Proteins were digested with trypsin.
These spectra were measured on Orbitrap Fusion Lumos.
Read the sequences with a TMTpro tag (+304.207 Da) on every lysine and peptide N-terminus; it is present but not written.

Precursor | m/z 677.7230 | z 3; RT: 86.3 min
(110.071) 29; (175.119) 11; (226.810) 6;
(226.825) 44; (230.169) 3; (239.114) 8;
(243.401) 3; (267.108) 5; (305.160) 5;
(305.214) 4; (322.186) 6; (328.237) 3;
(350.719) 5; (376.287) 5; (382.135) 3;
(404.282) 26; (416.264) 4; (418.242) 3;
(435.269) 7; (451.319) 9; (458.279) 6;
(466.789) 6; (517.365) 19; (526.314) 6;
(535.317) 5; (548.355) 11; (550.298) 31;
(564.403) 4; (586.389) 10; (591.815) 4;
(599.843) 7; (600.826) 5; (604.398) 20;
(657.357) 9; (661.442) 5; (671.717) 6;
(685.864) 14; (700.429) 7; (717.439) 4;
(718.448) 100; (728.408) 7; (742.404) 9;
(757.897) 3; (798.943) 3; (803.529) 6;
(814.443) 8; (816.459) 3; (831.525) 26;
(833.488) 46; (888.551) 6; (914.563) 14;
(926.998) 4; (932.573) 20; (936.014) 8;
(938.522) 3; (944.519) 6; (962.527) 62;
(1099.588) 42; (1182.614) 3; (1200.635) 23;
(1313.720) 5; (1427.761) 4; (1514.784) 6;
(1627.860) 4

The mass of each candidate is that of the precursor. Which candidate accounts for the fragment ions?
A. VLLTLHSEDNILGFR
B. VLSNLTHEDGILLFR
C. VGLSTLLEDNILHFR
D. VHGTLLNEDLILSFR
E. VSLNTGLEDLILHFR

The answer is B. Matches (b and y ions) = 8 for A, 29 for B, 6 for C, 5 for D and 10 for E.

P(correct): 0.99
Peak labels: imm. H 110.071, y1 175.119, int TH 239.114, int HE 267.108, y2-NH3 305.160, cleaved tag 305.214, y2 322.186, a1 376.287, int HED 382.135, b1 404.282, y3-NH3 418.242, y3 435.269, b2 517.365, b7-H2O^2+ 526.314, b7^2+ 535.317, y4 548.355, y9^2+ 550.298, b3-H2O 586.389, y10-H2O^2+ 591.815, b8^2+ 599.843, y10^2+ 600.826, b3 604.398, b9^2+ 657.357, y5 661.442, parent-H2O^3+ 671.717, b10^2+ 685.864, b4-H2O 700.429, b4 718.448, b11^2+ 742.404, y13^2+ 757.897, b12^2+ 798.943, a5 803.529, y14^2+ 814.443, y7-NH3 816.459, b5 831.525, y7 833.488, b6-H2O 914.563, b6 932.573, y8-H2O 944.519, y8 962.527, y9 1099.588, y10-H2O 1182.614, y10 1200.635, b9 1313.720, y12 1427.761, y13 1514.784, y14 1627.860